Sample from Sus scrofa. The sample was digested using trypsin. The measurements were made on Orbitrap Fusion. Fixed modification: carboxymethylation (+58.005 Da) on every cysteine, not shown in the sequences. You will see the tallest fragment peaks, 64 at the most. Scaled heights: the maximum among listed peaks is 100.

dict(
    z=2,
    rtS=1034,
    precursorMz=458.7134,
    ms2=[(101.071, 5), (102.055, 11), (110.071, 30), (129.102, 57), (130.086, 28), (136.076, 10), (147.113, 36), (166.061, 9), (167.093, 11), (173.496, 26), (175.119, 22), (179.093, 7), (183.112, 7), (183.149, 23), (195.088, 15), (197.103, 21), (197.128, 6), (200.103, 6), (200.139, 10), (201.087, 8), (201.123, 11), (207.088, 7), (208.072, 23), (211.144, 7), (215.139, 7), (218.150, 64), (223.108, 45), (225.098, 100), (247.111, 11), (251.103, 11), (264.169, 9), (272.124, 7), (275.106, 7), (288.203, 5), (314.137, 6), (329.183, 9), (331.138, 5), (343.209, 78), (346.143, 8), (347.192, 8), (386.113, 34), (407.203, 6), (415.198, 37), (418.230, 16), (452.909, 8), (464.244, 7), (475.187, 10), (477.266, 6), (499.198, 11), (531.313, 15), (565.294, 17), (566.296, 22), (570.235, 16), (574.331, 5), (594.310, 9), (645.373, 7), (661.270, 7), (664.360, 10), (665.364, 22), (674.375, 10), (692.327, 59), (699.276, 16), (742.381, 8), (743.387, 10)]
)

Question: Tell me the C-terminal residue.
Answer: The residue is lysine (K).

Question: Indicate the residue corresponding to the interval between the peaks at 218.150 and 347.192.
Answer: The residue mass of glutamate (E) is 129.043, which matches the gap of 129.042.

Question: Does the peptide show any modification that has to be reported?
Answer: Modifications to report: none.

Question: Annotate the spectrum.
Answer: 147.113 y1+ +K, 218.150 y2+ +A, 347.192 y3+ +E, 418.230 y4+ +A, 531.313 y5+ +I, 692.327 y6+ +C, 415.198 y7++ +H, 225.098 b2+ +SH, 386.113 b3+ +C, 499.198 b4+ +I, 570.235 b5+ +A, 699.276 b6+ +E, 129.102 y1-H2O+, 130.086 y1-NH3+, 200.139 y2-H2O+, 201.123 y2-NH3+, 329.183 y3-H2O+, 207.088 b2-H2O+, 197.103 a2+, 201.087 int AE, 247.111 int CI-CO, 272.124 int AEA, 275.106 int CI, 346.143 int CIA, 475.187 int CIAE, 102.055 imm. E, 110.071 imm. H

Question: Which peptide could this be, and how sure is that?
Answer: SHCIAEAK (99%)

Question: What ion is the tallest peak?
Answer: m/z 225.098 is identified as b2+, representing the first 2 residues (SH), charge 1+.

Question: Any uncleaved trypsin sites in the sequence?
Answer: The peptide contains none.

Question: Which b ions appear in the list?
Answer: b2, b3, b4, b5 and b6.